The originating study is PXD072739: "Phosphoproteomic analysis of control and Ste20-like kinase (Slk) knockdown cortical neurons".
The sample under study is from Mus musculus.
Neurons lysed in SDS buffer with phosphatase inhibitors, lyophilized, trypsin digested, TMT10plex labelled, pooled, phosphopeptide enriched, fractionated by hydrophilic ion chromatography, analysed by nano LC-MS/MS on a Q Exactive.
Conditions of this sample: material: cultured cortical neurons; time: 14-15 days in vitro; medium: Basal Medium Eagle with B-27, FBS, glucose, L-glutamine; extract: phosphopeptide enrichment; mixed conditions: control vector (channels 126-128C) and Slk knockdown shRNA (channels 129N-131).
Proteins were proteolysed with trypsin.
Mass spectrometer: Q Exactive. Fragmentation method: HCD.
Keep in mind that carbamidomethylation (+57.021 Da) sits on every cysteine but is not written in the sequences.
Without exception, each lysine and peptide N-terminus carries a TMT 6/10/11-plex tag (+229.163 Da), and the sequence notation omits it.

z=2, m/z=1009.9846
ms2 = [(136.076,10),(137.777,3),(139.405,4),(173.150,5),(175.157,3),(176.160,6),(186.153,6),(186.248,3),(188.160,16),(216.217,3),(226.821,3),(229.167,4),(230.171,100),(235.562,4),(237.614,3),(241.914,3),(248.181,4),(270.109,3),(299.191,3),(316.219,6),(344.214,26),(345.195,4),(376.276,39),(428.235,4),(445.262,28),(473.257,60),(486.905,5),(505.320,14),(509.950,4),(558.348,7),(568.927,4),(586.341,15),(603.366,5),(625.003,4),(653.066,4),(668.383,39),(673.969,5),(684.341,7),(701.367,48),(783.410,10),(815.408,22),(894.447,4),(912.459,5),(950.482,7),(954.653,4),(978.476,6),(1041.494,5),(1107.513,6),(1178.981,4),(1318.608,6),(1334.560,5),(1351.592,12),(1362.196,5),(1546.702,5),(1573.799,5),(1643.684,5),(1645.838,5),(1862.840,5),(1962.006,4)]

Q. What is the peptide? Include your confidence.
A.
* NEIDNYEEDYQ[Deamidated]K - 99%

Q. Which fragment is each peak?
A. 136.076 = immonium Y, 230.171 = intact tag, 316.219 = a1, 344.214 = b1, 376.276 = y1, 445.262 = a2, 473.257 = b2, 505.320 = y2, 558.348 = a3, 586.341 = b3, 668.383 = y3, 684.341 = b4-17, 701.367 = b4, 783.410 = y4, 815.408 = b5, 894.447 = y5-18, 912.459 = y5, 950.482 = a6, 978.476 = b6, 1041.494 = y6, 1107.513 = b7, 1318.608 = y8, 1334.560 = b9-17, 1351.592 = b9, 1546.702 = y10, 1643.684 = b11

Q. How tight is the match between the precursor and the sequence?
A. That is an error of +1.2 ppm, since the calculated m/z is 1009.9834.

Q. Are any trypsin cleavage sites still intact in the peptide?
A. None were missed.